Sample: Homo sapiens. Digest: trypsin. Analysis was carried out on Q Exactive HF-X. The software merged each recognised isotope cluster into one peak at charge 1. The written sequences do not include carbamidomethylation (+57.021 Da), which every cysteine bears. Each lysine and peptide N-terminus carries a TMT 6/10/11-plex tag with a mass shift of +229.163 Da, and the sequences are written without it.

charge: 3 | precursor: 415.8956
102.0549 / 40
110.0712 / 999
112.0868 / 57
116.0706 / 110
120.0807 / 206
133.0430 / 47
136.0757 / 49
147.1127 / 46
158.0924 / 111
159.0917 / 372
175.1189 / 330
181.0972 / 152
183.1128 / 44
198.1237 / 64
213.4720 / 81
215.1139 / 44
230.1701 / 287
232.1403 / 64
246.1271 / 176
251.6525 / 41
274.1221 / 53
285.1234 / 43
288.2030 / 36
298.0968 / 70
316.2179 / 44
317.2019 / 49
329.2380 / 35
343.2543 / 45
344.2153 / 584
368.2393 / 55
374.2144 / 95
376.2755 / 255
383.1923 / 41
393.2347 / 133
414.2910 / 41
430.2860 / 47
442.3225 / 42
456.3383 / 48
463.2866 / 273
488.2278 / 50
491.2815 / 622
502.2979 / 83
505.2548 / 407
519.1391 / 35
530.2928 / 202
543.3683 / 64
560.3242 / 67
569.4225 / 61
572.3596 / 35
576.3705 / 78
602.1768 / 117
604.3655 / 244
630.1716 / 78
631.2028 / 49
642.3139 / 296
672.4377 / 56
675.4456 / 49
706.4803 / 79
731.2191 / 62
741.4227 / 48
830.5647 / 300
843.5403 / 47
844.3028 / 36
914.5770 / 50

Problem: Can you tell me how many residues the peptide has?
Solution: 8 residues.

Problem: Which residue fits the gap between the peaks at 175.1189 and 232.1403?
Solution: Gap of 57.0214 observed, consistent with residue mass 57.0215 for glycine (G).

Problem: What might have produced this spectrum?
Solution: NFLHCLGR - firm, 98%

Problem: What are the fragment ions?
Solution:
| m/z | ion |
|---|---|
| 110.0712 | imm H |
| 112.0868 | imm R-NH3 |
| 120.0807 | imm F |
| 133.0430 | imm C(cam) |
| 158.0924 | y1-NH3 |
| 175.1189 | y1 |
| 215.1139 | y2-NH3 |
| 230.1701 | intact tag |
| 232.1403 | y2 |
| 246.1271 | int CL-CO |
| 274.1221 | int CL |
| 298.0968 | int HC |
| 316.2179 | a1 |
| 344.2153 | b1 |
| 463.2866 | a2 |
| 488.2278 | y4-NH3 |
| 491.2815 | b2 |
| 505.2548 | y4 |
| 576.3705 | a3 |
| 604.3655 | b3 |
| 642.3139 | y5 |
| 741.4227 | b4 |

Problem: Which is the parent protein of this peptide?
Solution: Rab proteins geranylgeranyltransferase component A 1 (CHM, P24386), residues 360 to 367.

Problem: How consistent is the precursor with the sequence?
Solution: Computed m/z 415.8956, giving -0.1 ppm error.

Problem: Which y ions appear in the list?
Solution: y1, y2, y4 and y5.